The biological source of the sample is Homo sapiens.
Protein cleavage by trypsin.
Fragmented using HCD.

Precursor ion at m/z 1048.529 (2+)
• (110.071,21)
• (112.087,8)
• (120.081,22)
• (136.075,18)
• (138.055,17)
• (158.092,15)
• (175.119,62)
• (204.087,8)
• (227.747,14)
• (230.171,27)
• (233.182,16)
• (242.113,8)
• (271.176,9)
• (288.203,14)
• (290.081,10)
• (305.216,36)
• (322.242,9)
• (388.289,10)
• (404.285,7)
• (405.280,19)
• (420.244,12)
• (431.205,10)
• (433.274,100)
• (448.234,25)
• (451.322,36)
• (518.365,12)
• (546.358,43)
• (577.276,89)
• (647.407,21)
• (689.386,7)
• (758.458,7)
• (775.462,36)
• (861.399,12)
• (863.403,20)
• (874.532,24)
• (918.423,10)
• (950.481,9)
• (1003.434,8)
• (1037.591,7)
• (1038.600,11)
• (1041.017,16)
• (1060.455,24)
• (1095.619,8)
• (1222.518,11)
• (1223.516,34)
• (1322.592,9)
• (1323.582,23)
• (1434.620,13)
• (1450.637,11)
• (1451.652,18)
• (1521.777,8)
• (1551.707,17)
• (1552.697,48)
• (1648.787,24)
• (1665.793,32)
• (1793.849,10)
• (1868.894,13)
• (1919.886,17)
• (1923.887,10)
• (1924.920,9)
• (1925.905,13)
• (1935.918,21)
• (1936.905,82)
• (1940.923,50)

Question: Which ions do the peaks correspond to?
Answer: 175.119 (y1 +R) | 288.203 (y2 +L) | 448.234 (y3 +C(cam)) | 577.276 (y4 +E) | 1222.518 (y9) | 433.274 (b1 +(tmtpro)-Q) | 546.358 (b2 +I) | 647.407 (b3 +T) | 775.462 (b4 +Q) | 874.532 (b5 +V) | 1037.591 (b6 +Y) | 158.092 (y1-NH3) | 271.176 (y2-NH3) | 431.205 (y3-NH3) | 405.280 (a1) | 518.365 (a2) | 290.081 (int EC(cam)) | 112.087 (Imm-R-NH3) | 120.081 (Imm-F) | 136.075 (Imm-Y) | 305.216 (whole tag)

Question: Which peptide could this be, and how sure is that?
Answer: (tmtpro)-QITQVYGFYDEC(cam)LR - 99%

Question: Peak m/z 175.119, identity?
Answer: That peak, m/z 175.119, is y1: the last residue (R), charge 1+.